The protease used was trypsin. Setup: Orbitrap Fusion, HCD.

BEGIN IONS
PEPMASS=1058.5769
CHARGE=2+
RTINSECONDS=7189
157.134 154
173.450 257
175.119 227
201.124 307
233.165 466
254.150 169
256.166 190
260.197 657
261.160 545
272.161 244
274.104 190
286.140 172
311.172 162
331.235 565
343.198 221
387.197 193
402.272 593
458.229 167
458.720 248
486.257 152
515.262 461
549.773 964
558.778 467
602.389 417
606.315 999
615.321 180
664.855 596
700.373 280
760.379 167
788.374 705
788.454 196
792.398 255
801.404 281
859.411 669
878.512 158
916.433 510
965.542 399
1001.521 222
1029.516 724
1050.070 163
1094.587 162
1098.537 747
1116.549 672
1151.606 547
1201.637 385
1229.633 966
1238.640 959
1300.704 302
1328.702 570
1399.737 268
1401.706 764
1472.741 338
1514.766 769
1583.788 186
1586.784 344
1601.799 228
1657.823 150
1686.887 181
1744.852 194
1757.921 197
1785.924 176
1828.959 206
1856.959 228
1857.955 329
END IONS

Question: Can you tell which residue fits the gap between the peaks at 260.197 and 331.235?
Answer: They sit 71.038 apart, and that matches alanine (A) (residue mass 71.037).

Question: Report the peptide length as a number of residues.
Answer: It has 21 residues.

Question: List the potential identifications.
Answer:
- RTEAC[+57.0215]GIAGLSIVADSLAAIK (almost certain)

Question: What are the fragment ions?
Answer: 201.124 LS internal | 254.150 SLA-H2O internal | 256.166 LAA internal | 260.197 y2 | 272.161 SLA internal | 274.104 ADS internal | 286.140 VAD internal | 331.235 y3 | 343.198 SLAA internal | 387.197 b3 | 402.272 y4 | 515.262 b10++ | 549.773 b11-H2O++ | 558.778 b11++ | 602.389 y6 | 606.315 b12-H2O++ | 615.321 b12++ | 664.855 b13++ | 700.373 b14++ | 760.379 a7 | 788.374 b7 | 788.454 y8 | 792.398 b16-H2O++ | 801.404 b16++ | 859.411 b8 | 916.433 b9 | 1001.521 a10 | 1029.516 b10 | 1050.070 p-NH3++ | 1098.537 b11-H2O | 1116.549 b11 | 1201.637 a12 | 1229.633 b12 | 1300.704 a13 | 1328.702 b13 | 1399.737 b14 | 1514.766 b15 | 1583.788 b16-H2O | 1601.799 b16 | 1757.921 a18 | 1785.924 b18 | 1828.959 a19 | 1856.959 b19 | 1857.955 b19 isotope

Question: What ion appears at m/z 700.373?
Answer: The peak at m/z 700.373 is the ion b14++, which here means the first 14 residues (RTEACGIAGLSIVA), charge 2+.

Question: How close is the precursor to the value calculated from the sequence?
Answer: The computed m/z is 1058.5752; the error is therefore +1.6 ppm.